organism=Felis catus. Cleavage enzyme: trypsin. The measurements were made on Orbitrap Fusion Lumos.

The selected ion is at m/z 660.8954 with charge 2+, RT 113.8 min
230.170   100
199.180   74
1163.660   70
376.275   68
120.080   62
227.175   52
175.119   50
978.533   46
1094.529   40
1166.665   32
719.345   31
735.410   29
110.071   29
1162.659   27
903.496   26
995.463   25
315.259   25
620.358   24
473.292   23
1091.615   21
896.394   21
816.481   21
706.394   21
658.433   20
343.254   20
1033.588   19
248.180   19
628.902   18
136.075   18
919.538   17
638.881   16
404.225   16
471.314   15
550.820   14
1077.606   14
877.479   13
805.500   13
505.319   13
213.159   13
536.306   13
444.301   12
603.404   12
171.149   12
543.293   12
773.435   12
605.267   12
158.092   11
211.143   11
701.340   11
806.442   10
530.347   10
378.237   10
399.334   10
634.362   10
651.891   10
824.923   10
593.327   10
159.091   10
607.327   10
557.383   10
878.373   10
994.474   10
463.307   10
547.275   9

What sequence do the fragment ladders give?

The precursor, m/z 660.8954 with charge state 2+, has neutral mass 1319.776 Da.

y ions in order from the C-terminus, measured from water plus a proton (19.018):
y1 175.119: +156.101 = R
y? 877.479: +702.360 = a gap, not read here
y? 978.533: +101.054 = T
Delta (MH+ - last y): 342.25 = L/I with the terminal +229.16

b series, reading in from the N-terminus, initial value a proton (1.007):
b1 343.254: +342.247 = L/I with the terminal +229.16
b2 444.301: +101.047 = T
b3 557.383: +113.082 = L/I
b4 658.433: +101.050 = T
b5 805.500: +147.067 = F
b6 919.538: +114.038 = N
b7 1033.588: +114.050 = N
Spacing between the final b ion and MH+ minus water: 269.18 = possibly L/I + R (order not shown)

b 1033.588 plus y 175.119 differs from the neutral mass plus two protons by 113.08 = L/I

The matching sequence is (+229.16)-ITLTFNNLR, which has a calculated mass of 1319.776 Da. Telling L from I takes more than these masses.

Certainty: 99%
What each peak is: Imm-F = 120.080, y1-NH3 = 158.092, y1 = 175.119, tag ion = 230.170, a1 = 315.259, b1 = 343.254, b2 = 444.301, b3 = 557.383, precursor-H2O++ = 651.891, b4 = 658.433, b5 = 805.500, y7 = 877.479, b6 = 919.538, y8 = 978.533, b7 = 1033.588